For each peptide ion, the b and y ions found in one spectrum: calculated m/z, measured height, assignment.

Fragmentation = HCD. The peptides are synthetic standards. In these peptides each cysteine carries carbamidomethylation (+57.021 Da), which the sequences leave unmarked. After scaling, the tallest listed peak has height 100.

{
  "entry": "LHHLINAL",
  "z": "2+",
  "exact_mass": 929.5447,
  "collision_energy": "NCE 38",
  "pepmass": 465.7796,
  "peaks": [[132.102,37,"y1"],[203.139,18,"y2"],[251.150,70,"b2"],[307.692,6,"b5^2"],[364.714,10,"b6^2"],[388.209,100,"b3"],[400.232,1,"b7^2"],[501.293,47,"b4"],[614.377,14,"b5"],[728.420,8,"b6"],[799.457,4,"b7"]]
}

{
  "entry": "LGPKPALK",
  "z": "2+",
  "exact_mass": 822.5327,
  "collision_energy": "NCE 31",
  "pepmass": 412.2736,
  "peaks": [[147.113,50,"y1"],[171.113,16,"b2"],[260.197,9,"y2"],[268.166,2,"b3"],[278.694,1,"y5^2"],[282.679,1,"b6^2"],[327.221,81,"y6^2"],[331.234,2,"y3"],[355.732,100,"y7^2"],[396.261,4,"b4"],[428.287,56,"y4"],[493.313,1,"b5"],[556.382,8,"y5"],[564.350,43,"b6"],[653.434,25,"y6"],[677.434,37,"b7"],[710.456,39,"y7"]]
}

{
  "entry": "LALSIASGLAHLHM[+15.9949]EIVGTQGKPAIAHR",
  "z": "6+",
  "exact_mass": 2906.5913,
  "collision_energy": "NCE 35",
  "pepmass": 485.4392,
  "peaks": [[175.119,19,"y1"],[185.128,54,"b2"],[298.213,6,"b3"],[312.178,7,"y2"],[332.698,20,"y6^2"],[383.215,13,"y3"],[385.245,6,"b4"],[396.746,2,"y7^2"],[489.286,5,"y9^2"],[496.299,11,"y4"],[567.336,10,"y5"],[568.320,20,"y11^2"],[617.854,14,"y12^2"],[664.389,100,"y6"],[671.027,4,"y18^3"],[694.706,4,"y19^3"],[738.918,4,"y14^2"],[751.408,5,"y21^3"],[780.418,10,"y22^3"],[781.095,5,"b23^3"],[804.097,7,"y23^3"],[804.774,4,"b24^3"],[812.435,3,"y15^2"],[849.505,13,"y8"],[880.965,3,"y16^2"],[1135.633,4,"y11"]]
}

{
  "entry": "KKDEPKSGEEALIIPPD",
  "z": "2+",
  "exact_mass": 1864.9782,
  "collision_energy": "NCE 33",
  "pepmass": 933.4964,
  "peaks": [[231.098,32,"y2"],[328.150,100,"y3"],[441.234,2,"y4"],[501.267,1,"b4"],[600.299,5,"b11^2"],[656.841,15,"b12^2"],[713.383,10,"b13^2"],[726.414,2,"b6"],[769.925,4,"b14^2"],[813.446,2,"b7"],[818.451,2,"b15^2"],[1199.590,3,"b11"],[1312.674,6,"b12"],[1425.758,11,"b13"],[1538.842,26,"b14"]]
}

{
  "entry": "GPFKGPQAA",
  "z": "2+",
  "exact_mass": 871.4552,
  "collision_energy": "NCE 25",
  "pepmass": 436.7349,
  "peaks": [[155.081,41,"b2"],[161.092,72,"y2"],[289.151,2,"y3"],[292.663,2,"b6^2"],[302.150,20,"b3"],[356.692,38,"b7^2"],[359.698,2,"y7^2"],[386.203,6,"y4"],[392.211,42,"b8^2"],[408.224,27,"y8^2"],[430.245,19,"b4"],[443.225,16,"y5"],[487.266,7,"b5"],[571.320,29,"y6"],[584.319,8,"b6"],[712.378,100,"b7"],[718.388,70,"y7"],[783.415,21,"b8"]]
}

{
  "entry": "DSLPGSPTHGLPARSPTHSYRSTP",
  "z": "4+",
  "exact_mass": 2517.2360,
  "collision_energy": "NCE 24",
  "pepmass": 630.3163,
  "peaks": [[116.071,1,"y1"],[203.066,4,"b2"],[316.150,1,"b3"],[622.319,1,"y17^3"],[654.670,3,"y18^3"],[683.680,3,"y19^3"],[702.687,6,"y20^3"],[728.868,4,"y13^2"],[735.038,100,"y21^3"],[772.733,4,"y22^3"],[813.921,3,"y15^2"],[882.450,1,"y16^2"],[981.501,1,"y18^2"]]
}